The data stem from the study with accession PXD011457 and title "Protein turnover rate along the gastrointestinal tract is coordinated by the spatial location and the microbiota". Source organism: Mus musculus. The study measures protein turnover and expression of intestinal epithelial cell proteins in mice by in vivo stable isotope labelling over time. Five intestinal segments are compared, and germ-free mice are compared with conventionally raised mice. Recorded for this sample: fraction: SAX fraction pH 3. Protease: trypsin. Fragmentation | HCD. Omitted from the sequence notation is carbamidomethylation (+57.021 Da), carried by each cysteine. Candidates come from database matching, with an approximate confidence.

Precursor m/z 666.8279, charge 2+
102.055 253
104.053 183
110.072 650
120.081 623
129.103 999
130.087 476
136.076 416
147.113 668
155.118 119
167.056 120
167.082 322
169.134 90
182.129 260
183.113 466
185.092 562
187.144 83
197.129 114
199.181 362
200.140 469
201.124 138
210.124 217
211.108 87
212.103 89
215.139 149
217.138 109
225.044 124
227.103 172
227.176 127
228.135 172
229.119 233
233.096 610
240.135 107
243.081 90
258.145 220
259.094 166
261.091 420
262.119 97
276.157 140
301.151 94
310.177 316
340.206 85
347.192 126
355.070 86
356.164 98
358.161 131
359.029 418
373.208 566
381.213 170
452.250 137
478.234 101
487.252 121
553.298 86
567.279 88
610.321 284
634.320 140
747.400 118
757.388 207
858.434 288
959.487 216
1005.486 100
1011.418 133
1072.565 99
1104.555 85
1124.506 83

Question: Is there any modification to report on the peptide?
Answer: None to report.

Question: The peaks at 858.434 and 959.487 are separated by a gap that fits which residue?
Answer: The interval measures 101.053 and matches threonine (T), residue mass 101.048.

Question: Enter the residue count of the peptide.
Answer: Length: 12 residues.

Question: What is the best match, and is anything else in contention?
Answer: EMLTTFGTAAYK
How sure: 99%
Other contenders: none

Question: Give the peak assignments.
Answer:
147.11  y1 +K
310.18  y2 +Y
381.21  y3 +A
452.25  y4 +A
553.30  y5 +T
610.32  y6 +G
757.39  y7 +F
858.43  y8 +T
959.49  y9 +T
1072.57  y10 +L
261.09  b2 +EM
129.10  y1-H2O
130.09  y1-NH3
243.08  b2-H2O
356.16  b3-H2O
102.06  a1
233.10  a2
301.15  internal-GTAA
104.05  M immonium
120.08  F immonium
136.08  Y immonium
Apparently also in the isolation window: QVVEEIFNPEK (2+), giving b2 228.14, y2 276.16, y3 373.21, y4 487.25, y5 634.32, y6 747.40, y8 1005.49, y9 1104.56